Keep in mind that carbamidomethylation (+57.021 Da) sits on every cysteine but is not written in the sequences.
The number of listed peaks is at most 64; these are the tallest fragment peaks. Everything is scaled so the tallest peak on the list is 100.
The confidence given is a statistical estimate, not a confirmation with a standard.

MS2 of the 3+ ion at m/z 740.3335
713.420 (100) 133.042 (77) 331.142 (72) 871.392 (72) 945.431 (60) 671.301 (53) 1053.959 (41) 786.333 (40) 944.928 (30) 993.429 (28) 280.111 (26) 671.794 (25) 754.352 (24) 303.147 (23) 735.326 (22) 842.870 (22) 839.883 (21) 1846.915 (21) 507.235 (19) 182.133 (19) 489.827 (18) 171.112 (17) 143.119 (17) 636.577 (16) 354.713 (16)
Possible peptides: {"IGCFGLTEPNHGSNPGGM[Oxidation]ETK": 0.90}
Molecular formula: C92H143N27O33S2; Calculated mass: 2217.9783 Da; Error: +0.2 ppm; Bond coverage: 8 of 20; From protein: Probable glutaryl-CoA dehydrogenase, mitochondrial (F54D5.7, Q20772); Neutral mass: 2217.979 Da
Peak identities:
713.420 (100)[?] 133.042 (77)[imm(C(cam))] 331.142 (72)[b3] 871.392 (72)[y17²⁺] 945.431 (60)[y18²⁺ isotope] 671.301 (53)[y13²⁺] 1053.959 (41)[?] 786.333 (40)[y15²⁺] 944.928 (30)[y18²⁺] 993.429 (28)[y10] 280.111 (26)[?] 671.794 (25)[?] 754.352 (24)[?] 303.147 (23)[a3] 735.326 (22)[y7] 842.870 (22)[y16²⁺] 839.883 (21)[b17-NH3²⁺] 1846.915 (21)[?] 507.235 (19)[?] 182.133 (19)[?] 489.827 (18)[?] 171.112 (17)[b2] 143.119 (17)[a2] 636.577 (16)[?] 354.713 (16)[?]

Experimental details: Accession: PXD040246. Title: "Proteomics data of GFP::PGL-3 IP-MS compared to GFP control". The specimen is from Caenorhabditis elegans. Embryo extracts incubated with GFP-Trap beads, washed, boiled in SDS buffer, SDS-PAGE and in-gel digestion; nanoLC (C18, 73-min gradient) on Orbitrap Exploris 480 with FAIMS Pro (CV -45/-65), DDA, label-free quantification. Sample details: material: embryos; treatment: heat stress (26 °C); extract: GFP-Trap immunoprecipitation. The proteins underwent trypsin digestion. Acquisition details: instrument Orbitrap Exploris 480, fragmentation HCD.